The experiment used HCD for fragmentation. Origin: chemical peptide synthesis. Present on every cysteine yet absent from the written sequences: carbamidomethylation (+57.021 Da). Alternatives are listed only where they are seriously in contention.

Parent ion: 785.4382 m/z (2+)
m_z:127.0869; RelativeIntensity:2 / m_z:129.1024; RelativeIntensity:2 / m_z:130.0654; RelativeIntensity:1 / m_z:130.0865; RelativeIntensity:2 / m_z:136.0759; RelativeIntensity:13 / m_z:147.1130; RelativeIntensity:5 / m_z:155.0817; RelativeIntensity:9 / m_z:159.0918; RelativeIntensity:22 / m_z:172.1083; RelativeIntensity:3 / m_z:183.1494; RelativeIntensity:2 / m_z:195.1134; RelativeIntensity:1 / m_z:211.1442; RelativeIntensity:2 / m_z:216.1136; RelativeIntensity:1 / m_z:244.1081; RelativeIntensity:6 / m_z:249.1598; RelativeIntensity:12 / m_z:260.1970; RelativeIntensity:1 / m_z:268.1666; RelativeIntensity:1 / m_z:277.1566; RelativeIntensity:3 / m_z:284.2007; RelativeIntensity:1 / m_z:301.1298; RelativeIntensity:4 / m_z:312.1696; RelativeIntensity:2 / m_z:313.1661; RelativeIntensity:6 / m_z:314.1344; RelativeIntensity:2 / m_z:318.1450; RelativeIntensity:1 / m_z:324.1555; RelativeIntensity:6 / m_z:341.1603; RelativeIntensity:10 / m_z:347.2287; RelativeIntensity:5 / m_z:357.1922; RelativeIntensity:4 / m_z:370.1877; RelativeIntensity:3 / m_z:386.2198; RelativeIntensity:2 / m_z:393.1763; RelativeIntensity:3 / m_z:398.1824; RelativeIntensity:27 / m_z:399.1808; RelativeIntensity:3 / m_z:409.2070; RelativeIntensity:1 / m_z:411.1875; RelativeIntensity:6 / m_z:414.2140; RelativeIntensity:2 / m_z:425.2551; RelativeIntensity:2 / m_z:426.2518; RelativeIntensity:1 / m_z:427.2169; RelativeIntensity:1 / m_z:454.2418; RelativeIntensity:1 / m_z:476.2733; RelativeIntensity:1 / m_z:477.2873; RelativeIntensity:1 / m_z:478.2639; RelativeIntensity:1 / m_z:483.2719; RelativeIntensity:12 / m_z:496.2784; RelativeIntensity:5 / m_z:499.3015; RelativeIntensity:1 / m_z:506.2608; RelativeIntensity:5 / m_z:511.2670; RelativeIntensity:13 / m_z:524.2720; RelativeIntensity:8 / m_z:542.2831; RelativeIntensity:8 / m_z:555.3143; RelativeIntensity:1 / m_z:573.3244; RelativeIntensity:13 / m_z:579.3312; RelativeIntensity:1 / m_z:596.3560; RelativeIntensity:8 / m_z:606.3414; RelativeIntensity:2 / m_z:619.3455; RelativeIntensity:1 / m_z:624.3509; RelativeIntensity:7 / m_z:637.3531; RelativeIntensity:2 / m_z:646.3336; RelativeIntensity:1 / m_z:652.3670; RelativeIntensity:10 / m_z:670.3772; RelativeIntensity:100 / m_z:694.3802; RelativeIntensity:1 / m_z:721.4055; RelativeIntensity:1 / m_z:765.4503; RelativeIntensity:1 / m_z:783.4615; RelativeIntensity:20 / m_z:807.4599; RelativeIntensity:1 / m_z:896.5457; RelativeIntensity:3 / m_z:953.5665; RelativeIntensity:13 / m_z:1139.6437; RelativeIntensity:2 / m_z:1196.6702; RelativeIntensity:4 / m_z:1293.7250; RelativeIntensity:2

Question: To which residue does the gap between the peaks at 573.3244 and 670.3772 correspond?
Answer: Gap 97.0528: proline (P), residue mass 97.0528.

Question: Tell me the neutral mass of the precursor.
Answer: Neutral mass = 2 × (m/z − 1.00728) = 1568.862 Da.

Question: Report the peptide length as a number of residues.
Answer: Number of residues: 14.

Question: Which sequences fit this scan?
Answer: IYPGWGILPPESIK, confident, 99%

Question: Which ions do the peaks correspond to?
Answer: 127.0869 int. PG-CO | 129.1024 y1-H2O | 130.0865 y1-NH3 | 136.0759 imm. Y | 147.1130 y1 | 155.0817 int. PG | 159.0918 imm. W | 183.1494 int. LP-CO | 195.1134 int. PP | 211.1442 int. LP | 216.1136 int. GW-CO | 244.1081 int. GW | 249.1598 a2 | 260.1970 y2 | 277.1566 b2 | 301.1298 int. GWG | 314.1344 int. PES | 318.1450 int. YPG | 324.1555 int. PPE | 341.1603 int. PGW | 347.2287 y3 | 357.1922 int. WGI | 398.1824 int. PGWG | 411.1875 int. PPES | 414.2140 int. GWGI | 427.2169 int. PESI | 476.2733 y4 | 477.2873 y9 2+ | 511.2670 int. PGWGI | 524.2720 int. PPESI | 555.3143 y5-H2O | 573.3244 y5 | 624.3509 int. PGWGIL | 652.3670 y6-H2O | 670.3772 y6 | 765.4503 y7-H2O | 783.4615 y7 | 896.5457 y8 | 953.5665 y9 | 1139.6437 y10 | 1196.6702 y11 | 1293.7250 y12

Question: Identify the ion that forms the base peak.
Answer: m/z 670.3772 is assigned as y6, that is, the last 6 residues (PPESIK), charge 1+.

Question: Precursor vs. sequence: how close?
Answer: The theoretical m/z is 785.4374, which gives an error of +1.0 ppm.